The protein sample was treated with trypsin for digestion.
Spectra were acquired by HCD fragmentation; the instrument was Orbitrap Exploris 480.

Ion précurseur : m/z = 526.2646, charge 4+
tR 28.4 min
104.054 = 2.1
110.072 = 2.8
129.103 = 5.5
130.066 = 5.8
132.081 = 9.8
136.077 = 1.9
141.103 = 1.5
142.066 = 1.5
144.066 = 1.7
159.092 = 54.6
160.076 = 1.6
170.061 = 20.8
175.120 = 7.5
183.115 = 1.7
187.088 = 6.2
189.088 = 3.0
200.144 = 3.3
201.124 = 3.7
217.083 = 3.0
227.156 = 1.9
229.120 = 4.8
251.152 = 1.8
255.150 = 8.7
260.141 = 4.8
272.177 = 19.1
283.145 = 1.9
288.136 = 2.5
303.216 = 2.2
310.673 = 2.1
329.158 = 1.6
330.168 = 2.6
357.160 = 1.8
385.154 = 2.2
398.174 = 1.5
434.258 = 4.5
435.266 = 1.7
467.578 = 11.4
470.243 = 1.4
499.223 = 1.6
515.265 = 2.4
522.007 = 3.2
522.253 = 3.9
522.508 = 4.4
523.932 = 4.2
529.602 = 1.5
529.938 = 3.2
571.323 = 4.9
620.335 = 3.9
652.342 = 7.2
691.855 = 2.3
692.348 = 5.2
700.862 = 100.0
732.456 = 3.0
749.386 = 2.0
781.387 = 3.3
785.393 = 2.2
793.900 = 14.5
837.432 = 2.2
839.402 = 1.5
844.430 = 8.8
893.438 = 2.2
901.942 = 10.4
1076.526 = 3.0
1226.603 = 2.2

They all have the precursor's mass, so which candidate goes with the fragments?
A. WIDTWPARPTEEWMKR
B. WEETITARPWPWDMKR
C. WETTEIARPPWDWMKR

Candidate A, WIDTWPARPTEEWMKR. Tally of matched b and y ions: 14 for A, 3 for B and 5 for C.

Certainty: confident, 99%
Matched peaks:
- y1 +R, 175.120
- y2 +K, 303.216
- y3 +M, 434.258
- y4 +W, 620.335
- y4++, 310.673
- y5 +E, 749.386
- y8 +PTE, 1076.526
- y10++ +AR, 652.342
- y11++ +P, 700.862
- y11+++, 467.578
- y12++ +W, 793.900
- y12+++, 529.602
- y13++ +T, 844.430
- y14++ +D, 901.942
- y11-H2O++, 691.855
- y11-NH3++, 692.348
- y12-NH3++, 785.393
- y14-NH3++, 893.438
- a2, 272.177
- prec-NH3++++, 522.007
- int. DT-CO, 189.088
- int. ID-CO, 201.124
- int. DT, 217.083
- int. ID, 229.120
- int. TW-CO, 260.141
- int. TW, 288.136
- int. IDT, 330.168
- imm(M), 104.054
- imm(W), 159.092
- prec-NH3++++ iso1, 522.253
- prec-NH3++++ iso2, 522.508